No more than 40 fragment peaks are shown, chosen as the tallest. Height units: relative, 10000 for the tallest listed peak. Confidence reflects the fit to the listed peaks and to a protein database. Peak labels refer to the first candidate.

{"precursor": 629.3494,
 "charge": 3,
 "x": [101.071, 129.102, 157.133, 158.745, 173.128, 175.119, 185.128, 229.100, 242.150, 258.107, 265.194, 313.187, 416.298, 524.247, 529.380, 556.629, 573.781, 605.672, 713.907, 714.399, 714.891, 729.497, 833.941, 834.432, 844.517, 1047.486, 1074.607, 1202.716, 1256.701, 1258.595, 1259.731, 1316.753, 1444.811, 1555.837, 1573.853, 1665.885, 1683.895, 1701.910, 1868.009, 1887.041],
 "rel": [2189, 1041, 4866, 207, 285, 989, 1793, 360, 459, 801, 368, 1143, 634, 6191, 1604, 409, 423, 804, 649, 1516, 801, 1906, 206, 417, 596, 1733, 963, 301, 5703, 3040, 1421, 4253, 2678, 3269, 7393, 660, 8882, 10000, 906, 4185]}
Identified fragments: 175.119 y1 +R; 416.298 y3 +LK; 529.380 y4 +L; 265.194 y4²⁺; 729.497 y6 +SI; 844.517 y7 +D; 1074.607 y9 +TE; 1202.716 y10 +K; 1259.731 y11 +G; 1316.753 y12 +G; 1444.811 y13 +Q; 1573.853 y14 +E; 1701.910 y15 +Q; 605.672 y16³⁺ +L; 185.128 b2 +AL; 313.187 b3 +Q; 713.907 y13-H2O²⁺; 714.399 y13-NH3²⁺; 1555.837 y14-H2O; 1683.895 y15-H2O; 157.133 a2; 242.150 int(LQ); 258.107 int(QE); 101.071 imm. Q
Candidate sequences:
1. ALQEQGGKTEDSILLKR, probability 0.99
Elemental formula: C80H140N24O28
Precursor error: -0.3 ppm
Cleavages seen: 13 of 16
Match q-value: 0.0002
Precursor neutral mass: 1885.026 Da
Residues whose order the peaks leave open: T9-E10, S12-I13, L15-K16

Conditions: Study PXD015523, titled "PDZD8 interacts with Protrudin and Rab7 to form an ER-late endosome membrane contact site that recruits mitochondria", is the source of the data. Sample organism: Homo sapiens. Sample conditions: strain: HCT116; material: cells; treatment: DSP crosslinking; extract: immunoprecipitation, on-bead tryptic digest. Protein cleavage by trypsin. Instrument used: Q Exactive Plus. Peaks come from MaxQuant's processed lists, in which most multiply charged fragments are given as 1+.